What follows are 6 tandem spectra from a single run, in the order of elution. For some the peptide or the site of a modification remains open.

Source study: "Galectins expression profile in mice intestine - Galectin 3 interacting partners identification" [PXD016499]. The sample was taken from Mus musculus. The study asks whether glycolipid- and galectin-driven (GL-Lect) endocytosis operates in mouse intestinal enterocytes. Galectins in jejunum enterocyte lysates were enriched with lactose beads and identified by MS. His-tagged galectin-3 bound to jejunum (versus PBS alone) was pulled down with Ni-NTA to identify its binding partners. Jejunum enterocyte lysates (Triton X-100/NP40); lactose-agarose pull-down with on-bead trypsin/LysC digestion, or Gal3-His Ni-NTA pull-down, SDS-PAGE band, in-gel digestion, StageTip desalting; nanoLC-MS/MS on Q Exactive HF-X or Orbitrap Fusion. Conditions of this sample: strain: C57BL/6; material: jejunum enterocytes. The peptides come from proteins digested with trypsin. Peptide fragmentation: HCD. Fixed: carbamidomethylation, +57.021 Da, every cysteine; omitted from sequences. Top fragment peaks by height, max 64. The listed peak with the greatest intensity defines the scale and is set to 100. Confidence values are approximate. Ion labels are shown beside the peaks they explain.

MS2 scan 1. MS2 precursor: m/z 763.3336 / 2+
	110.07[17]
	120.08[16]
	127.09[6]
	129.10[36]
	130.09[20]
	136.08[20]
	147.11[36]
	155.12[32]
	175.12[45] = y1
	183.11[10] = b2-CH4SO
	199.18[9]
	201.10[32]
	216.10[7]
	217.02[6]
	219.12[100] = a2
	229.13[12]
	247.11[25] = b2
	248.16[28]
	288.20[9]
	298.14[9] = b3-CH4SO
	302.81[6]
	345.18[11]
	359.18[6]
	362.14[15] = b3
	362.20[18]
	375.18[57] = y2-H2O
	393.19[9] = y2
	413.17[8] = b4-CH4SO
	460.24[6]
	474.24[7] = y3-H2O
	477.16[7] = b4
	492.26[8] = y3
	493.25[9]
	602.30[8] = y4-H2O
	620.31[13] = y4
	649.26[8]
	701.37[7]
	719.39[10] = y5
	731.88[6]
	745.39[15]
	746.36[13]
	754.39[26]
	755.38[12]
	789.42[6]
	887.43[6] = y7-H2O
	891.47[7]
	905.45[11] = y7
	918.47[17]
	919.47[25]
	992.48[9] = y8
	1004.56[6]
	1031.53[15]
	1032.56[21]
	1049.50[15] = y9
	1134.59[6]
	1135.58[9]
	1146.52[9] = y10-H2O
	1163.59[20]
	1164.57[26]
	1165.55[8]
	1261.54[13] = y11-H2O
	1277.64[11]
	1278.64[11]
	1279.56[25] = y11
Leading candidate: M[+15.9949]VDDGSGEVQVW[+31.9898]R
Posterior probability: 0.90
Could also be: none close
Share of listed intensity explained: 41% | Precursor neutral mass: 1524.653 Da | Residues the ladder does not order: M1-V2, G7-E8

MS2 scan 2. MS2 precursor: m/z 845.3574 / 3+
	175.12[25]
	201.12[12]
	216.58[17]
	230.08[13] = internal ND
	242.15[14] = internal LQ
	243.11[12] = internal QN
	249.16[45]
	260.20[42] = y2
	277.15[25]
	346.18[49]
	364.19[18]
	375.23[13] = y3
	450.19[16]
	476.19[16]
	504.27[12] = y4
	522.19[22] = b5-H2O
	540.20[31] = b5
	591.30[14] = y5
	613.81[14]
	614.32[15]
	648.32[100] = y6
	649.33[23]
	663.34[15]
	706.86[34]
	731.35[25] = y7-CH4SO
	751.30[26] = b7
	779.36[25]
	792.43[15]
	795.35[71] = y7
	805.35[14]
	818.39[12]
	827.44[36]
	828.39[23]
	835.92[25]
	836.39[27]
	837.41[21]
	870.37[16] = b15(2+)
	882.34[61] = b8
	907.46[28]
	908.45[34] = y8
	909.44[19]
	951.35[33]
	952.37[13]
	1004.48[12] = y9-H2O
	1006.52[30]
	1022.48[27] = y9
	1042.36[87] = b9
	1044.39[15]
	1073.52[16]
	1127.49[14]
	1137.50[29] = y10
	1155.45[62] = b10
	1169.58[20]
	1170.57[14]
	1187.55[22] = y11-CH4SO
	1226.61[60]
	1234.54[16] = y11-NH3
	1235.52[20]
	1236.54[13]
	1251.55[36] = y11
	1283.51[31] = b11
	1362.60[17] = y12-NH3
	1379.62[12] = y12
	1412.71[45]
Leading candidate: [+42.0106]-DGTSHPNMCLQNDNLM[+15.9949]GSEDLK
Posterior probability: 0.55
Could also be: none close
Precursor neutral mass: 2533.050 Da

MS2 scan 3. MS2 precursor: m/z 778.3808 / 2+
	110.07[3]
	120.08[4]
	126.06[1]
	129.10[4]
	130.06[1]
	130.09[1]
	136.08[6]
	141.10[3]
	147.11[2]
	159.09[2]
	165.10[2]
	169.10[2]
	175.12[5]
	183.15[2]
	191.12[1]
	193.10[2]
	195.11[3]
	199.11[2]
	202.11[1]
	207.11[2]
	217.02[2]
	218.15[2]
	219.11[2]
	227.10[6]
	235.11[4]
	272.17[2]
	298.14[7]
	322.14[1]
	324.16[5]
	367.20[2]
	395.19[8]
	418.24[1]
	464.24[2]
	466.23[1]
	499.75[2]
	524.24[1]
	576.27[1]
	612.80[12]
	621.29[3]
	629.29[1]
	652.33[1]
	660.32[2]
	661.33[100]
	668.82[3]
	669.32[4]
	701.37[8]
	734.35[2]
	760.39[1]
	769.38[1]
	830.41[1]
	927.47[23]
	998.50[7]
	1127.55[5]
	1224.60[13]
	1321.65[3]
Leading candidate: none found
Precursor neutral mass: 1554.747 Da

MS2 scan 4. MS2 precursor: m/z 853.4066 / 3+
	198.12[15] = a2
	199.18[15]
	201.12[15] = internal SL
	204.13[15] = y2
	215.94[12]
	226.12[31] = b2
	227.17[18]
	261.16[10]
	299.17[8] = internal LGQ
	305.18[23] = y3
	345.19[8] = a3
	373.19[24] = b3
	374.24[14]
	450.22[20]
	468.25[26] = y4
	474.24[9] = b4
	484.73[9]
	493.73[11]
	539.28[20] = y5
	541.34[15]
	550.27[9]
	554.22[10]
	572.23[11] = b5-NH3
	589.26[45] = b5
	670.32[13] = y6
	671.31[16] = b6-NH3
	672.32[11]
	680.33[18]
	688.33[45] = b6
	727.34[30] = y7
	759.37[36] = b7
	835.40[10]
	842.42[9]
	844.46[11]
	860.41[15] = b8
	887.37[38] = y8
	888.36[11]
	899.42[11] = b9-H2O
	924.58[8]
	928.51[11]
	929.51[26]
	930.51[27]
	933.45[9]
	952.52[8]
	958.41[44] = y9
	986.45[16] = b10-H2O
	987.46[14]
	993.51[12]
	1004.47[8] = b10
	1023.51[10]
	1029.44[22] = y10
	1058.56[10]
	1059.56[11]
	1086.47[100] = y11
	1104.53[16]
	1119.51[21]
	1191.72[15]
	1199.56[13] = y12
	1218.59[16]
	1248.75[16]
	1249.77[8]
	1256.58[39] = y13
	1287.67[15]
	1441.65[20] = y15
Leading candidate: [+26.0157]-QAFTDVATGSLGQGLGAACGMAYTGK
Posterior probability: 0.90
Could also be: none close
Share of listed intensity explained: 61% | Precursor neutral mass: 2557.198 Da | Residues the ladder does not order: Q1-A2, G9-S10, G12-Q13, G25-K26

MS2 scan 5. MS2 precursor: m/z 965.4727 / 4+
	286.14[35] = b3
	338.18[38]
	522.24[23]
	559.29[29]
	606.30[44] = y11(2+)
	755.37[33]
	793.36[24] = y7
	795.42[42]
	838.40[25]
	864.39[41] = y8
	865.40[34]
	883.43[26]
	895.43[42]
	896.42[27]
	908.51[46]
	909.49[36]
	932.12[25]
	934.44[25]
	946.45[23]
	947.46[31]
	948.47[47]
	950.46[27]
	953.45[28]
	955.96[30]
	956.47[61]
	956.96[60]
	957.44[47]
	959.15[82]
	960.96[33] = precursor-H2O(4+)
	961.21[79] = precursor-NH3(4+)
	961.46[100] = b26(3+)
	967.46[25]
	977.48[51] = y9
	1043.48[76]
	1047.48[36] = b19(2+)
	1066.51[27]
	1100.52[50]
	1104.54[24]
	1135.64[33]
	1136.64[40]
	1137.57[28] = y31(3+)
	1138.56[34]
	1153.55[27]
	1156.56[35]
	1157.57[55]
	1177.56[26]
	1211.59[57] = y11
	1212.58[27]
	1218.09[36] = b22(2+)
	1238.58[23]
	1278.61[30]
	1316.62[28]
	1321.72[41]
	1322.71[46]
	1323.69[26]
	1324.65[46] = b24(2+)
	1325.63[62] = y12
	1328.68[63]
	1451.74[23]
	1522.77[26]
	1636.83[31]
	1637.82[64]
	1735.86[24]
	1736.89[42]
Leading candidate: EGVYITEEIHNTGLLSALDLVEVNPHLATSEEEAK with a potassium ion in place of a proton (+37.956 Da); the site is not settled
Posterior probability: 0.40
Could also be: none close
Precursor neutral mass: 3857.862 Da

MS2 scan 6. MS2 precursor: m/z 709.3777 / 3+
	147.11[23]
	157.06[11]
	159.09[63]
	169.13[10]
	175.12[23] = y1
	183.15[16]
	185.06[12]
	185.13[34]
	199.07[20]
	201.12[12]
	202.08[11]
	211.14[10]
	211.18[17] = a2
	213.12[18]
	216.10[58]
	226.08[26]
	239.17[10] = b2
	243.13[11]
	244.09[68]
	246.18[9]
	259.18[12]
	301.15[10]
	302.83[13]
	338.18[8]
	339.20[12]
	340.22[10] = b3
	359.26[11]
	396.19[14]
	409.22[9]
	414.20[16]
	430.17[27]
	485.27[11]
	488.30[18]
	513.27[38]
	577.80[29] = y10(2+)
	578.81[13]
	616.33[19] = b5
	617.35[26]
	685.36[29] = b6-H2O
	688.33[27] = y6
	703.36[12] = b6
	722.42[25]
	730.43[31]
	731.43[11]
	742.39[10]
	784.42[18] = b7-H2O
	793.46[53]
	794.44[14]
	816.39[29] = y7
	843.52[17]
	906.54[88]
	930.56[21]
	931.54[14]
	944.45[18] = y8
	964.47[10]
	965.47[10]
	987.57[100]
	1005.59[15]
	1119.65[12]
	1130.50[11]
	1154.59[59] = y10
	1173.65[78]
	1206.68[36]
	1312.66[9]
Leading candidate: [+26.0157]-LVTFESVAVPLQQGAEQQR
Posterior probability: 0.85
Could also be: none close
Share of listed intensity explained: 20% | Precursor neutral mass: 2125.111 Da | Residues the ladder does not order: L1-V2, F4-E5, V7-V9, P10-L11, G14-Q18